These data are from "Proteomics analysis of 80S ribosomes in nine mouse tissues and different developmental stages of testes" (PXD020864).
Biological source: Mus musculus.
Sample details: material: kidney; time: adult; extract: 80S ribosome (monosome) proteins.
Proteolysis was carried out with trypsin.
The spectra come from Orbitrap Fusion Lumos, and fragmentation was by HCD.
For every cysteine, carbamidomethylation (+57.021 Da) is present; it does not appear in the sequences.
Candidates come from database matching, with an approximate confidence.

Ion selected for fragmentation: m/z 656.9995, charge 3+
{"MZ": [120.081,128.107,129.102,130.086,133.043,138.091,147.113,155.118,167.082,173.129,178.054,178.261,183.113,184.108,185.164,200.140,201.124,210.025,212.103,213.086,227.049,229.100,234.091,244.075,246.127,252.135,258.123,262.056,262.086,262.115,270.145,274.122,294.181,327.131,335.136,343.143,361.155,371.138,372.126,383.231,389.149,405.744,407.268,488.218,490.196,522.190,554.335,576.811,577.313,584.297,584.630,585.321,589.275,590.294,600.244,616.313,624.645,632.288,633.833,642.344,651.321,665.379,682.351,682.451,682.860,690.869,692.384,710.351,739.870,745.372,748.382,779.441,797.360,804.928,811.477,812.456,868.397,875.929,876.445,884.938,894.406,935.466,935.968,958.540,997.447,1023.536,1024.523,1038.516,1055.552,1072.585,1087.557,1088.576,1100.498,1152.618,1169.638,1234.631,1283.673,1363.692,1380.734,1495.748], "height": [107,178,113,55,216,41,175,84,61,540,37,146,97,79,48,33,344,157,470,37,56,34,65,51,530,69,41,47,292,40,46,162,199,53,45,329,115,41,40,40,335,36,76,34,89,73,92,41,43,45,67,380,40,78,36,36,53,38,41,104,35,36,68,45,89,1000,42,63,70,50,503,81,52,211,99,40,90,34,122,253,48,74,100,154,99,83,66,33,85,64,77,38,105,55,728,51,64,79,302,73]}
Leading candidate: VTCIDPNPNFEKFLFK (confident, 99%)
PTMs: only the fixed ones
Formula: C92H137N21O25S
Precursor error: -2.5 ppm
Bond coverage: 14 of 15
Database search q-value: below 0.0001
Order not shown by the fragments: E11-K12
Peak annotations:
| m/z | ion |
|---|---|
| 120.081 | imm(F) |
| 129.102 | y1-H2O |
| 130.086 | y1-NH3 |
| 133.043 | imm(C(cam)) |
| 147.113 | y1 |
| 173.129 | a2 |
| 183.113 | b2-H2O |
| 184.108 | int(PN-CO) |
| 201.124 | b2 |
| 212.103 | int(PN) |
| 213.086 | int(DP) |
| 234.091 | int(TC-CO) |
| 244.075 | int(TC-H2O) |
| 246.127 | int(CI-CO) |
| 262.086 | int(TC) |
| 274.122 | int(CI) |
| 294.181 | y2 |
| 327.131 | int(DPN) |
| 343.143 | b3-H2O |
| 361.155 | b3 |
| 389.149 | int(CID) |
| 407.268 | y3 |
| 488.218 | int(PNFE) |
| 490.196 | int(TCID) |
| 554.335 | y4 |
| 576.811 | y9-NH3²⁺ |
| 577.313 | y9-NH3²⁺ isotope |
| 585.321 | y9²⁺ |
| 590.294 | y14³⁺ |
| 616.313 | int(PNFEK) |
| 633.833 | y10-NH3²⁺ |
| 642.344 | y10²⁺ |
| 651.321 | precursor-NH3³⁺ |
| 682.351 | y11-NH3²⁺ |
| 690.869 | y11²⁺ |
| 739.870 | y12-NH3²⁺ |
| 748.382 | y12²⁺ |
| 804.928 | y13²⁺ |
| 811.477 | y6 |
| 875.929 | y14-H2O²⁺ |
| 884.938 | y14²⁺ |
| 935.466 | y15²⁺ |
| 935.968 | y15²⁺ isotope |
| 958.540 | y7 |
| 1055.552 | y8-NH3 |
| 1072.585 | y8 |
| 1152.618 | y9-NH3 |
| 1169.638 | y9 |
| 1283.673 | y10 |
| 1363.692 | y11-NH3 |
| 1380.734 | y11 |
| 1495.748 | y12 |